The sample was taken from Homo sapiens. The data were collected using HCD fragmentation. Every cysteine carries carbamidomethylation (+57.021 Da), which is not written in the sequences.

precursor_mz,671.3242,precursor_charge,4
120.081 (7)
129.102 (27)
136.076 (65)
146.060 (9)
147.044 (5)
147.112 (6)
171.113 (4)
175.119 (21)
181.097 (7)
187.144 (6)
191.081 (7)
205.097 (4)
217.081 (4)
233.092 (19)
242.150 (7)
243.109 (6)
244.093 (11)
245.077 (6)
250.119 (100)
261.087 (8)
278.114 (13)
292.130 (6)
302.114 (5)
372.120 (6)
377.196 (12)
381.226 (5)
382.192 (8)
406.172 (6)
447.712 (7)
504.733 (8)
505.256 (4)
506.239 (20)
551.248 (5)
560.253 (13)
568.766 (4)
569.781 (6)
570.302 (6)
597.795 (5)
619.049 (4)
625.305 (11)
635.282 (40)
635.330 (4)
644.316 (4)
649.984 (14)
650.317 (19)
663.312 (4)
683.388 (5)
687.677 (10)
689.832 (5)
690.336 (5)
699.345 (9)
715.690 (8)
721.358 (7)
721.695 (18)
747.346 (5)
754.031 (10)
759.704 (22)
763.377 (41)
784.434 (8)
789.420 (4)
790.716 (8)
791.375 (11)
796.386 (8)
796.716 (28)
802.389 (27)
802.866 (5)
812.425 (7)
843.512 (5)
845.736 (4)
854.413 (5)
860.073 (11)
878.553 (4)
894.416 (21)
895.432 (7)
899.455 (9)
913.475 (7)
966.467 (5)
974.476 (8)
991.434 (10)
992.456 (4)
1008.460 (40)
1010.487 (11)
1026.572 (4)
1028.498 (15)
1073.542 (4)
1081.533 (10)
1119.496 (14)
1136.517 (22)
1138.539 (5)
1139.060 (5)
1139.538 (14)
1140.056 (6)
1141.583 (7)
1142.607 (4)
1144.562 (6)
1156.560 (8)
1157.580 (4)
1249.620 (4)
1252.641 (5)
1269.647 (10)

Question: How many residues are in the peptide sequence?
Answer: Residue count: 22.

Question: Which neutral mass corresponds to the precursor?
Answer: Result 2681.268 Da; calc: (m/z − 1.00728) × 4.

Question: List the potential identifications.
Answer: NYQDTIGRLQDEIQNMKEEMAR
Match probability: 0.99

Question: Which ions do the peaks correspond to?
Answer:
a2	250.119
Y immonium	136.076
y6	763.377
y5	635.282
y8	1008.460
y20+++	802.389
y19+++	759.704
y9	1136.517
y1	175.119
y7	894.416
y4	506.239
y16+++ M+1	650.317
y9-NH3	1119.496
y16+++	649.984
b2	278.114
y9-NH3++	560.253
y3	377.196
y10++	625.305
internal QD	244.093
y18++	1081.533
y17+++	687.677
y8-NH3	991.434
y6++	382.192
b2-NH3	261.087
y8++	504.733
y16++	974.476
y7++	447.712
y18+++	721.358
internal LQ	242.150
b3	406.172
internal YQ	292.130
internal DE	245.077
internal QN	243.109
y11++ M+1	690.336
y11++	689.832
y12++	747.346
y19++	1139.060
internal DT	217.081
internal IG	171.113
y9++	568.766

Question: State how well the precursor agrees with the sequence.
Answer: A theoretical m/z of 671.3207 puts the error at +5.2 ppm.